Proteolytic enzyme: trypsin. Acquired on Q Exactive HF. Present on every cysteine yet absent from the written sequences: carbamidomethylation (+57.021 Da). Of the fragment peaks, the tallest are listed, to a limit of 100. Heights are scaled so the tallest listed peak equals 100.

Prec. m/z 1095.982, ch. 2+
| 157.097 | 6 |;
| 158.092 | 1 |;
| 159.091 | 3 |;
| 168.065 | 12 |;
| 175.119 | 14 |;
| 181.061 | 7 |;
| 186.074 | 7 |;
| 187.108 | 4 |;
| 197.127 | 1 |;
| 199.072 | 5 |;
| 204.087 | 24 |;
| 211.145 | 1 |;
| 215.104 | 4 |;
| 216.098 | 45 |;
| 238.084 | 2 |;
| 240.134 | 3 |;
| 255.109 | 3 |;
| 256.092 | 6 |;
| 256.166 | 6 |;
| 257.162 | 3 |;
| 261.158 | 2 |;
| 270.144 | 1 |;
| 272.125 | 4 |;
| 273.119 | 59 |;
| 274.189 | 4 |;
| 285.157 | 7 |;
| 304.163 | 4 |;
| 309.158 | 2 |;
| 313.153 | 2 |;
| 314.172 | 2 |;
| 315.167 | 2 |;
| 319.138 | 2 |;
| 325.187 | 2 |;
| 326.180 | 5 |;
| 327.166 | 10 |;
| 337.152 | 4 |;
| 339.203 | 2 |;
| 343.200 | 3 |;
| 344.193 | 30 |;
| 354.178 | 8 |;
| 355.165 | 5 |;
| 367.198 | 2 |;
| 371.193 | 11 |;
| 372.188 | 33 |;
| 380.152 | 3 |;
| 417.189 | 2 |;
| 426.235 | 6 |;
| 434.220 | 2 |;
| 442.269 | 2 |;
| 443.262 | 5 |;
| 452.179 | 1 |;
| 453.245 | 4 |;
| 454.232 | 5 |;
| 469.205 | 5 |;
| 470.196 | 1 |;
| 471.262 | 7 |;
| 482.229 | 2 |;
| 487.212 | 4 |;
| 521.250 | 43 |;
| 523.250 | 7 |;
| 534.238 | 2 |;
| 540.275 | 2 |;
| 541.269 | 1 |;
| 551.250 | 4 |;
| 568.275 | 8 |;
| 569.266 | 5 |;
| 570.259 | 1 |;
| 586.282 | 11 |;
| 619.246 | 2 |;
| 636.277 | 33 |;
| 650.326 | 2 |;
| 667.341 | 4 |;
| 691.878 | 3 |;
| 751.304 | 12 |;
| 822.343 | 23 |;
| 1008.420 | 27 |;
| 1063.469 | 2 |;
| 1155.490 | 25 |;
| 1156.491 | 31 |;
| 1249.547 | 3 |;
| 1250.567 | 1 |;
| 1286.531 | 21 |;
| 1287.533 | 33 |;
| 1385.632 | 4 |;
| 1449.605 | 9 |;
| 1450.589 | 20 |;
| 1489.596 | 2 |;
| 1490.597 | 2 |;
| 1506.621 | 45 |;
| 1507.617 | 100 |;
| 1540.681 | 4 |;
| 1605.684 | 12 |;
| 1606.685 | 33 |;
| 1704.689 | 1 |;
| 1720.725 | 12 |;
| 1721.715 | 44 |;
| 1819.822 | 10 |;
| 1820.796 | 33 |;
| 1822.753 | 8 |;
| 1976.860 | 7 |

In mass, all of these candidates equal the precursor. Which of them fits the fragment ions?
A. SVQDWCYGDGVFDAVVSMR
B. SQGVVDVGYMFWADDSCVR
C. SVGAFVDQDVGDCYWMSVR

Candidate B.

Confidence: almost certain, 99%
Fragment annotation:
ion	m/z
int. GV	157.097
y1-NH3	158.092
immonium W	159.091
y1	175.119
int. VD-CO	187.108
b2-NH3	199.072
int. VD	215.104
b2	216.098
b3-H2O	255.109
b3-NH3	256.092
int. GVV	256.166
y2-NH3	257.162
int. DVG	272.125
b3	273.119
y2	274.189
int. QGV	285.157
int. VVD	314.172
a4	344.193
b4-H2O	354.178
b4-NH3	355.165
int. GVVD	371.193
b4	372.188
y3-NH3	417.189
y3	434.220
b5-H2O	453.245
b5-NH3	454.232
y4	521.250
b6-H2O	568.275
b6	586.282
y5-NH3	619.246
y5	636.277
b7-H2O	667.341
y6	751.304
y7	822.343
y8	1008.420
y9	1155.490
y9 13C	1156.491
y10	1286.531
y10 13C	1287.533
y11	1449.605
y12-NH3	1489.596
y12-NH3 13C	1490.597
y12	1506.621
y13	1605.684
y14	1720.725